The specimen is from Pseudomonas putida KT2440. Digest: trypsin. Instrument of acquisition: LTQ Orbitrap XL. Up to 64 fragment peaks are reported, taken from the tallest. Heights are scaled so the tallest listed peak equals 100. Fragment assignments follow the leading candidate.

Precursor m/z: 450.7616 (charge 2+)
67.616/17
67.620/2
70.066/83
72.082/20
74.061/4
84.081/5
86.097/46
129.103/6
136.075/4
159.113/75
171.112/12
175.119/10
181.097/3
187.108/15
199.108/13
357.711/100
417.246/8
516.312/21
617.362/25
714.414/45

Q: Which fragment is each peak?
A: {"immonium P": 70.066, "immonium V": 72.082, "immonium T": 74.061, "immonium L/I": 86.097, "a2": 159.113, "int PT-CO": 171.112, "y1": 175.119, "int PT-H2O": 181.097, "b2": 187.108, "int PT": 199.108, "y6++": 357.711, "y3": 417.246, "y4": 516.312, "y5": 617.362, "y6": 714.414}

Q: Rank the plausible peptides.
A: SVPTVLER (0.99)

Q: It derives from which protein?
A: Indole-3-glycerol phosphate synthase (trpC, Q88QR6), residues 2 to 9.

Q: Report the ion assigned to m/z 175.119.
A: At m/z 175.119: y1, corresponding to the last residue (R), charge 1+.

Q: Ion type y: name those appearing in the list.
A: y1, y3, y4, y5 and y6.